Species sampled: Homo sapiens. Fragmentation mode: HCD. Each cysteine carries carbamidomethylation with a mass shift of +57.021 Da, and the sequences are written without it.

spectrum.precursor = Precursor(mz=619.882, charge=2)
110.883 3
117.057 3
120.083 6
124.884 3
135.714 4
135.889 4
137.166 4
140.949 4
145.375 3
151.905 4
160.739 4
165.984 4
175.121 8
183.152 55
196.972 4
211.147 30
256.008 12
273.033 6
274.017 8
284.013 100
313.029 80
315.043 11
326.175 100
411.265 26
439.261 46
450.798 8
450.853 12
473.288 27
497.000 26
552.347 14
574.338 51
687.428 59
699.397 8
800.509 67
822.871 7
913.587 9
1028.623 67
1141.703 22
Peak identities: 175.121 (y1 +R); 473.288 (y4 +GQI); 574.338 (y5 +T); 687.428 (y6 +I); 800.509 (y7 +L); 913.587 (y8 +I); 1028.623 (y9 +D); 1141.703 (y10 +L); 211.147 (b2 +PL); 326.175 (b3 +D); 439.261 (b4 +I); 552.347 (b5 +L); 183.152 (a2); 411.265 (a4)
ID: PLDILITGQIR
Estimated confidence: 0.99
Modifications: none; Cleavages seen: 8 of 10; Residues the ladder does not order: G8-I10